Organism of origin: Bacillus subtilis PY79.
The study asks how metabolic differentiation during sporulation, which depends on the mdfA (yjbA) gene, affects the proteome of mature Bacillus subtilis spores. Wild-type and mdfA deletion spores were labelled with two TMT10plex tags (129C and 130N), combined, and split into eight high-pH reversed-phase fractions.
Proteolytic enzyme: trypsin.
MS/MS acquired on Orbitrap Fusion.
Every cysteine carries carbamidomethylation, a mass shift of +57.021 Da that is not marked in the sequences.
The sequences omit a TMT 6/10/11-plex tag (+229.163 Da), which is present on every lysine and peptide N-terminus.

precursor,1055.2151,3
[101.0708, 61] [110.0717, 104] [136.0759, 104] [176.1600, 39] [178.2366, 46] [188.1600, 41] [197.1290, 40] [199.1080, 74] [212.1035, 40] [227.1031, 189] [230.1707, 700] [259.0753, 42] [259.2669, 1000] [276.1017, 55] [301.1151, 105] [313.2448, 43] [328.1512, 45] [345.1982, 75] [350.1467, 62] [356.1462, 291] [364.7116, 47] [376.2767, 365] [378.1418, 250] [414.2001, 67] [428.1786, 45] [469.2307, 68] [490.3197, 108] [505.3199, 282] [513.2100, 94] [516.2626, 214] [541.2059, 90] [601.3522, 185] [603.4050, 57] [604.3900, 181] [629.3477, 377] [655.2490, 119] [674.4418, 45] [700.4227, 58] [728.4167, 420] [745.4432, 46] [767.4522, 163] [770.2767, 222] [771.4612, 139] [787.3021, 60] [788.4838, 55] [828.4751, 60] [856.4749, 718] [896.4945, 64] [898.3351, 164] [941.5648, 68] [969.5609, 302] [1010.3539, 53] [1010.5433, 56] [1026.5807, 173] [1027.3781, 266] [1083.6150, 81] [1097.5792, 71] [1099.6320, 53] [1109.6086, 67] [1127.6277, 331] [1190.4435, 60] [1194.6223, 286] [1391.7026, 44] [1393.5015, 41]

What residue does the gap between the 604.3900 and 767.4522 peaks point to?
The residue mass of tyrosine (Y) is 163.0633, which matches the gap of 163.0622.

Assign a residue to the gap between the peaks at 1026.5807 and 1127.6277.
Between the peaks lies a gap of 101.0470, matching threonine (T), for which the residue mass is 101.0477.

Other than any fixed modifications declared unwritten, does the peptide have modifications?
Yes, record oxidation on M15.

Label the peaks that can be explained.
y1 376.2767
y2 505.3199
y3 604.3900
y4 767.4522
y5 896.4945
y6 1010.5433
y7 1097.5792
y8 1194.6223
b1 345.1982
b3 516.2626
b4 629.3477
b5 728.4167
b6 856.4749
b7 969.5609
b8 1026.5807
b9 1127.6277
y10-CH4SO 1391.7026
b9-H2O 1109.6086
a4 601.3522
a5 700.4227
a6 828.4751
a7 941.5648
a9 1099.6320
internal-TP 199.1080
internal-NP 212.1035
internal-PE 227.1031
internal-TPE 328.1512
internal-PEE 356.1462
internal-PSNE 428.1786
internal-PEEI 469.2307
Q immonium 101.0708
Y immonium 136.0759
cleaved tag 230.1707

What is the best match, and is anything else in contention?
DGNIVQIGTPEEILM(+15.99)NPSNEYVEK
Confidence: 99%

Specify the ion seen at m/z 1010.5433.
The ion observed at m/z 1010.5433 is y6. It represents the last 6 residues (NEYVEK), charge 1+.